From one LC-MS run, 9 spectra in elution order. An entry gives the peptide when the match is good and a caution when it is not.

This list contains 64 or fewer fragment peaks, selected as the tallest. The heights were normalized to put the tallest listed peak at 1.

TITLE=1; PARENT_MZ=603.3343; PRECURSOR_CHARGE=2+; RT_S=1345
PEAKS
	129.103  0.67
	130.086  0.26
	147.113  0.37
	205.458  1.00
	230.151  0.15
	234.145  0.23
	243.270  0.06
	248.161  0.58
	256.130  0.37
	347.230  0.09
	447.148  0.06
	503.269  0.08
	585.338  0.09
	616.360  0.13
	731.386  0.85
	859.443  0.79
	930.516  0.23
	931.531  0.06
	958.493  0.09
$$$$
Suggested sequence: ARQFLDQVTK - almost certain, 99%
Modified residues: none
Mass error: -2.0 ppm
Bonds covered: 6 of 9
Residues the ladder does not order: A1-F4
Fragment annotation: y1+ at 147.113 | y2+ at 248.161 | y3+ at 347.230 | b4+ at 503.269 | b5+ at 616.360 | b6+ at 731.386 | b7+ at 859.443 | y1-H2O+ at 129.103 | y1-NH3+ at 130.086 | y2-H2O+ at 230.151

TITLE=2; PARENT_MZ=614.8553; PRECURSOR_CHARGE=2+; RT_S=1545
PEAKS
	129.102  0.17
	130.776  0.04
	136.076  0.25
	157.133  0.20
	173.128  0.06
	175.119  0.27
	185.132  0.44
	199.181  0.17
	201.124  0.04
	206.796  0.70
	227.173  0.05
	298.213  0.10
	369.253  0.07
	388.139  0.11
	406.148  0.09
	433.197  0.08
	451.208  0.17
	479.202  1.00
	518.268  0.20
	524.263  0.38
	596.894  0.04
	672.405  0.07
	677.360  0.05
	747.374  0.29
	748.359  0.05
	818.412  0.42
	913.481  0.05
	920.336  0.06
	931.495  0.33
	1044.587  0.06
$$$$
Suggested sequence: ALIIATQGQASR - almost certain, 99%
Modified residues: none
Mass error: +2.0 ppm
Bonds covered: 6 of 11
Residues the ladder does not order: A1-L2, T6-Q7, G8-S11
Fragment annotation: y1+ at 175.119 | y5+ at 518.268 | y7+ at 747.374 | y8+ at 818.412 | y9+ at 931.495 | y10+ at 1044.587 | b2+ at 185.132 | b3+ at 298.213 | y9-H2O+ at 913.481 | a2+ at 157.133

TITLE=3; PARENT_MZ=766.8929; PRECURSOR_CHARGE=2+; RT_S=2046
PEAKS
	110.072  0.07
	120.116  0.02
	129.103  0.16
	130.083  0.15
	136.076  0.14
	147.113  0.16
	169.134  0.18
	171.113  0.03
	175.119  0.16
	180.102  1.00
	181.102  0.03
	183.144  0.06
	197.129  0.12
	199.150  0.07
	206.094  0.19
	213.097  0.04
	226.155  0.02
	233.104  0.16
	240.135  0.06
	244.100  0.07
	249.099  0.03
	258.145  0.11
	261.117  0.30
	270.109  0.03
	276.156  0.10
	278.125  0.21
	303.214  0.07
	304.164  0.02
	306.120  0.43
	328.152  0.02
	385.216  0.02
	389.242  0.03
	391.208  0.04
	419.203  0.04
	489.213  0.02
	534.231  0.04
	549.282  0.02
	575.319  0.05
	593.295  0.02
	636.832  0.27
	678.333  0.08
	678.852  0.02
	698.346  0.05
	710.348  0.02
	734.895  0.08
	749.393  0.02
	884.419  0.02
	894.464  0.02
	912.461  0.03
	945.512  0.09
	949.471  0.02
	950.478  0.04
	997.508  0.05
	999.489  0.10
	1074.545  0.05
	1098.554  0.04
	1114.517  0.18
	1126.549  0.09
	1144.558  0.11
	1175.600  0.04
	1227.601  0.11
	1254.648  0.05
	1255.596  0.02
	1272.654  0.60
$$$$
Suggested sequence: LM(ox)PTEVRDWLEK - almost certain, 99%
Modified residues: oxidation on M2
Mass error: +0.5 ppm
Bonds covered: 9 of 11
Residues the ladder does not order: V6-D8
Fragment annotation: y1+ at 147.113 | y2+ at 276.156 | y3+ at 389.242 | y4+ at 575.319 | y7+ at 945.512 | y8+ at 1074.545 | y9+ at 1175.600 | y10+ at 1272.654 | y10++ at 636.832 | y11++ at 710.348 | b9+ at 1144.558 | y1-H2O+ at 129.103 | y2-H2O+ at 258.145 | y10-H2O+ at 1254.648 | b2-CH4SO+ at 197.129 | b8-CH4SO+ at 894.464 | b9-H2O+ at 1126.549 | precursor-CH4SO++ at 734.895 | internal PTE at 328.152 | internal EVR at 385.216 | internal PTEVRD at 698.346

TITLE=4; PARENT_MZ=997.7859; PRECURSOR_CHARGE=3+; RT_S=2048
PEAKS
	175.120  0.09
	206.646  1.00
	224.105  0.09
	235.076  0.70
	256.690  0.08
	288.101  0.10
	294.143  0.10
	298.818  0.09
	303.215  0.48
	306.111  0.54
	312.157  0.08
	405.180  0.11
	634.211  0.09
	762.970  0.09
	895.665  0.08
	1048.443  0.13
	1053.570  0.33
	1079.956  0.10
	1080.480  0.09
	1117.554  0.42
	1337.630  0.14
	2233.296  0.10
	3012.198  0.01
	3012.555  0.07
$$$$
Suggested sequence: M(ox)SAVEVTVPDTYDDDGYPIEGGVM(ox)DKR - highly likely, 90%
Modified residues: oxidation on M1 and oxidation on M24
Mass error: +6.6 ppm
Bonds covered: 8 of 26
Residues the ladder does not order: M1-S2, E5-V8, P9-D15, G16-Y17, P18-D25
Fragment annotation: y1+ at 175.120 | y2+ at 303.215 | y10+ at 1117.554 | y12+ at 1337.630 | y19++ at 1079.956 | b2+ at 235.076 | b3+ at 306.111 | b4+ at 405.180 | y10-CH4SO+ at 1053.570 | b3-H2O+ at 288.101 | internal VPD at 312.157

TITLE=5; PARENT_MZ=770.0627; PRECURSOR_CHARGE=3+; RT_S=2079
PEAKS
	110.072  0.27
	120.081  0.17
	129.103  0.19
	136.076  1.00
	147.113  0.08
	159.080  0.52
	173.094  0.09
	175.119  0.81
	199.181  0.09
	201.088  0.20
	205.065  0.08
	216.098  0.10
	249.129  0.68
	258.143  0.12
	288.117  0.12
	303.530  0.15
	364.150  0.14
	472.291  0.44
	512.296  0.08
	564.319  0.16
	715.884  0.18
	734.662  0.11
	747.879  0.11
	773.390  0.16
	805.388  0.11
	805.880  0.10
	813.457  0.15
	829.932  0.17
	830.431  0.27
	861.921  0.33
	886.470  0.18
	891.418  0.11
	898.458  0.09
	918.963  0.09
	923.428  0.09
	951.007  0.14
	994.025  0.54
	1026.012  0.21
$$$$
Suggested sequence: TGVSQLLDRTNYM(ox)STLSHLR - highly likely, 90%
Modified residues: oxidation on M13
Mass error: +0.9 ppm
Bonds covered: 7 of 19
Residues the ladder does not order: T1-V3, S4-L6, R9-M13, S14-L16, S17-L19
Fragment annotation: y1+ at 175.119 | y4+ at 512.296 | y7+ at 813.457 | y12++ at 747.879 | y13++ at 805.388 | y14++ at 861.921 | y17++ at 1026.012 | b3+ at 258.143 | y13-CH4SO++ at 773.390 | y14-CH4SO++ at 829.932 | y17-CH4SO++ at 994.025 | immonium H at 110.072 | immonium Y at 136.076 | y14-CH4SO++ isotope at 830.431

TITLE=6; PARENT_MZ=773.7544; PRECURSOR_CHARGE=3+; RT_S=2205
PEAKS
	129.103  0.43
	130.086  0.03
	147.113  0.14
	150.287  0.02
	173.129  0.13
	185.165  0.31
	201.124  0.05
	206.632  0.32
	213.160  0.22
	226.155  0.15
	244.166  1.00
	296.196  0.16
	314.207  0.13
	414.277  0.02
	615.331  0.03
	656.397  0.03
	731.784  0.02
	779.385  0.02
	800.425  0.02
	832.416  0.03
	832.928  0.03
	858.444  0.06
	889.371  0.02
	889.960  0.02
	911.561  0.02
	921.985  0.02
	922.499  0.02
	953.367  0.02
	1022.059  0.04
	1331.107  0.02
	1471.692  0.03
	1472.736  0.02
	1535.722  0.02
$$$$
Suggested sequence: IVTVKDVVRIPPTM(ox)FTM(ox)DPK - highly likely, 90%
Modified residues: oxidation on M14 and oxidation on M17
Mass error: +1.5 ppm
Bonds covered: 5 of 19
Residues the ladder does not order: I1-V2, V4-D6, V7-D18
Fragment annotation: y1+ at 147.113 | y2+ at 244.166 | b2+ at 213.160 | b3+ at 314.207 | b6+ at 656.397 | y1-H2O+ at 129.103 | y1-NH3+ at 130.086 | y2-H2O+ at 226.155 | b3-H2O+ at 296.196 | a2+ at 185.165 | internal VT-CO at 173.129 | internal VT at 201.124

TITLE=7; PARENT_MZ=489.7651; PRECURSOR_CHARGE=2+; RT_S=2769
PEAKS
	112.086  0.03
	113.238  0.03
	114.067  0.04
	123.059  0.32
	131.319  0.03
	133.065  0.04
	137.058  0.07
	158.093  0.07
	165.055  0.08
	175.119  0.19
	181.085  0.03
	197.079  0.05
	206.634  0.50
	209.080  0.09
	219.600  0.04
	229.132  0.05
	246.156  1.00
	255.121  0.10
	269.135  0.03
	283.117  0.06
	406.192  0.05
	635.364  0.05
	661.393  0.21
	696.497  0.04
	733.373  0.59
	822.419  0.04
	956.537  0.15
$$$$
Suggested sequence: NAMFLVGAR - about even, 60%
Fragment annotation: y1+ at 175.119 | y2+ at 246.156 | b7+ at 733.373 | y2-NH3+ at 229.132 | a2+ at 158.093 | immonium R-NH3 at 112.086

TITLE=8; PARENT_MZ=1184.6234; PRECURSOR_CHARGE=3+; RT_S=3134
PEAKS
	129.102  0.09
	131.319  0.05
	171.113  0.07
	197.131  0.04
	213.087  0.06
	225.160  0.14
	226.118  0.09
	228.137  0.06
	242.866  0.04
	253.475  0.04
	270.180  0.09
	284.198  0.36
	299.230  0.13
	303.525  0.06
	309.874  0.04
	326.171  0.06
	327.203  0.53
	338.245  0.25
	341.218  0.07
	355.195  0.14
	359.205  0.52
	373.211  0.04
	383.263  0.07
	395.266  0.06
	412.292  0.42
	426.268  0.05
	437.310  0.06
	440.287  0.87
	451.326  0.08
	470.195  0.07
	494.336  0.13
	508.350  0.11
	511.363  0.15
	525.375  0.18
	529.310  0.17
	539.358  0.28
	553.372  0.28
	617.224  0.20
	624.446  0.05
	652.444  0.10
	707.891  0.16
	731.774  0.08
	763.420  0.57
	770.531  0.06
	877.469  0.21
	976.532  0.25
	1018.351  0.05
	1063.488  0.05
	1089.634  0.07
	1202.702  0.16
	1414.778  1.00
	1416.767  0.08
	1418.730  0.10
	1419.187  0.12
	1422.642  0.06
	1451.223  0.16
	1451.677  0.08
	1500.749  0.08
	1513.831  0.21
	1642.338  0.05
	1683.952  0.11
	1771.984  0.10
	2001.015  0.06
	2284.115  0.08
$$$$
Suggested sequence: GVIGLIVPQEDM(ox)PWTESGIVPDLIVNPHGIPSR - highly likely, 90%
Modified residues: oxidation on M12
Mass error: -0.3 ppm
Bonds covered: 15 of 32
Residues the ladder does not order: G1-I3, P8-S17, G18-I19, P21-D22, P27-H28, G29-I30, P31-R33
Fragment annotation: y3+ at 359.205 | y5+ at 529.310 | y7+ at 763.420 | y8+ at 877.469 | y9+ at 976.532 | y10+ at 1089.634 | y11+ at 1202.702 | y13+ at 1414.778 | y13++ at 707.891 | y14+ at 1513.831 | y16+ at 1683.952 | b3+ at 270.180 | b4+ at 327.203 | b5+ at 440.287 | b6+ at 553.372 | b7+ at 652.444 | y4-NH3++ at 228.137 | y7-H2O++ at 373.211 | a2+ at 129.102 | a5+ at 412.292 | a6+ at 525.375 | a7+ at 624.446 | internal IG at 171.113 | internal VP at 197.131 | internal PD at 213.087 | internal PQ at 226.118 | internal IGL at 284.198 | internal PDL at 326.171 | internal VIGL at 383.263 | internal PQEDM(ox) at 617.224

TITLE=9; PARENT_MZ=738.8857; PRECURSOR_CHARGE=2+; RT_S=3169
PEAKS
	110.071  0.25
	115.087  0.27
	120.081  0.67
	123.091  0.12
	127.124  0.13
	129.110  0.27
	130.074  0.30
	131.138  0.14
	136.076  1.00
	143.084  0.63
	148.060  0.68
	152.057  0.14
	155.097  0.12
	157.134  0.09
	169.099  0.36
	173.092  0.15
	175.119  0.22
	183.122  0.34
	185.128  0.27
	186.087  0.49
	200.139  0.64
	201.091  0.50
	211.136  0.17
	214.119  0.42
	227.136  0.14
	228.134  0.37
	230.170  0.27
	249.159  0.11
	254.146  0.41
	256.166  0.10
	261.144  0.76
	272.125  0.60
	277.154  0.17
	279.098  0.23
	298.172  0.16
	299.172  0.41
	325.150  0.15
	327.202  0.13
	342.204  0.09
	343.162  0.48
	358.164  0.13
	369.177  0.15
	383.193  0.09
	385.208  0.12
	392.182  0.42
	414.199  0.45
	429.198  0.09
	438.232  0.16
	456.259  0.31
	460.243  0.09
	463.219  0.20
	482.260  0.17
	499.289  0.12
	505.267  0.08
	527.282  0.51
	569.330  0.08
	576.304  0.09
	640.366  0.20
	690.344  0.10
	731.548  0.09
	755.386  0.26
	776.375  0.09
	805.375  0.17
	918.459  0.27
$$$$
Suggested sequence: AAAEALLDYIANLE - almost certain, 99%
Modified residues: none
Mass error: +4.1 ppm
Bonds covered: 10 of 13
Residues the ladder does not order: I10-N12
Fragment annotation: y1+ at 148.060 | y2+ at 261.144 | b2+ at 143.084 | b3+ at 214.119 | b4+ at 343.162 | b5+ at 414.199 | b6+ at 527.282 | b7+ at 640.366 | b8+ at 755.386 | b9+ at 918.459 | y3-NH3+ at 358.164 | y4-NH3+ at 429.198 | b4-H2O+ at 325.150 | a2+ at 115.087 | a6+ at 499.289 | internal AAE at 272.125 | internal IAN at 299.172 | internal LLD at 342.204 | internal AEAL at 385.208 | internal LDY at 392.182 | internal DYIA at 463.219 | internal LLDY at 505.267 | immonium Y at 136.076

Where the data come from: The sample under study is from Pyrococcus furiosus. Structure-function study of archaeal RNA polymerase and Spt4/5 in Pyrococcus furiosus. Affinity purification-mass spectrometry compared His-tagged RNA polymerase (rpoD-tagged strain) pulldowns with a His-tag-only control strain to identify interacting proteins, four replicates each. Conditions of this sample: material: His-tag affinity eluate from cell lysate; genotype: His-tagged rpoD (RNA polymerase subunit D); treatment: pulldown bait: His-tagged RNA polymerase; time: 12 hours growth; medium: half-strength SME with yeast extract, peptone, pyruvate; setting: 95 °C, anaerobic. The enzyme used for digestion was trypsin. Acquisition instrument: Q Exactive HF.